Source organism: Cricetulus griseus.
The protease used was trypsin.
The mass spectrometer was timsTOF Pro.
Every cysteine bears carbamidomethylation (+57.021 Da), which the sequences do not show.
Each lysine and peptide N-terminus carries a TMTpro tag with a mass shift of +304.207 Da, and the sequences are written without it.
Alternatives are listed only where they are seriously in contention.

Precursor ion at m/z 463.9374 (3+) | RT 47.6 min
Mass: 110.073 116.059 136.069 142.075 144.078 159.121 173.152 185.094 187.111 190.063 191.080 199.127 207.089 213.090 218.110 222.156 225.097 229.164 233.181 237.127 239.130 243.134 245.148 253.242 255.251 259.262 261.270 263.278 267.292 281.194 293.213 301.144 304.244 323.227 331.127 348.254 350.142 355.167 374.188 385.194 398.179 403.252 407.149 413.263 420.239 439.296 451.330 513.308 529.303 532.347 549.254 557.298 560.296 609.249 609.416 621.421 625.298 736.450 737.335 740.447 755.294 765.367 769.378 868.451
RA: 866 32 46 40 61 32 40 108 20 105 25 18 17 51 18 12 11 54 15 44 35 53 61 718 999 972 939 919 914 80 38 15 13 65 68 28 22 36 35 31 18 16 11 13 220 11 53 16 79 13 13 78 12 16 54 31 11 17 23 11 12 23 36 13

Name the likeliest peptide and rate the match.
DHPDVAK - 95%

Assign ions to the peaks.
110.073: Imm-H
420.239: b1
529.303: a2
557.298: b2
769.378: b4
385.194: b4²⁺
621.421: y3
736.450: y4
868.451: b5

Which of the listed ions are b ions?
b1, b2, b4 and b5.

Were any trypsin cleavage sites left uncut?
No site was missed.

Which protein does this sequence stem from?
Kinesin light chain (Klc1, A0A9J7H2Q7), residues 410 to 416 (other genes whose proteins hold it: 10).

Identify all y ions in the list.
y3 and y4.